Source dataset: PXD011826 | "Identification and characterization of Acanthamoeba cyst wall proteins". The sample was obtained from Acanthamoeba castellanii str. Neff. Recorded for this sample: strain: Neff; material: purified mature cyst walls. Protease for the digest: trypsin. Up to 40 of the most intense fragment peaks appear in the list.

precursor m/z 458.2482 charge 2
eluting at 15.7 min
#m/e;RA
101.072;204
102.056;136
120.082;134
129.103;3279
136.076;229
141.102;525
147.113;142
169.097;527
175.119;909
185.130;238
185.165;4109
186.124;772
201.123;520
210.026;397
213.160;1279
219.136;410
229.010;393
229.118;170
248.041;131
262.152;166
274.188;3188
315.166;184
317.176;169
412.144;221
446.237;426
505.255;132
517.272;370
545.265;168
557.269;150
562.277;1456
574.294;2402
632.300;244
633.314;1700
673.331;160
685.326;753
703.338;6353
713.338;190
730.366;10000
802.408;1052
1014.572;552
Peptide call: LVEGAGDVR
P(correct): 99%
Lower-ranked matches: none
Error: -0.3 ppm; Matched intensity: 49%; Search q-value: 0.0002; Organism: Acanthamoeba castellanii; Measured neutral mass: 914.482 Da
Identified fragments:
175.119 y1
274.188 y2
446.237 y4
517.272 y5
574.294 y6
703.338 y7
802.408 y8
213.160 b2
557.269 y6-NH3
685.326 y7-H2O
185.165 a2
201.123 internal VE-CO
229.118 internal VE
102.056 imm(E)